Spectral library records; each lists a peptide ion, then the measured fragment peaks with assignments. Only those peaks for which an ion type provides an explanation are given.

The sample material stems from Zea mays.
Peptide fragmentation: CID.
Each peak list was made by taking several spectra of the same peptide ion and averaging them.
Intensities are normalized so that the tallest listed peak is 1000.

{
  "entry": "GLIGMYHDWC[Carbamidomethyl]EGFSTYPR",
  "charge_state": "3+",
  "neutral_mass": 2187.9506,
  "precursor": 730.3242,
  "peakList": {"341.211": [130, "b4"], "435.228": [140, "y3"], "489.184": [71, "internal GMYH"], "536.276": [149, "y4"], "623.306": [844, "y5"], "770.374": [427, "y6"], "777.814": [222, "y12(2+)"], "827.397": [659, "y7"], "859.346": [308, "y13(2+)"], "924.879": [118, "y14(2+)"], "944.373": [113, "y15-H2O(2+)"], "953.375": [1000, "y15(2+)"], "956.438": [233, "y8"], "1009.914": [319, "y16(2+)"], "1010.417": [592, "y16(2+) iso1"]}
}
Match confidence: 99%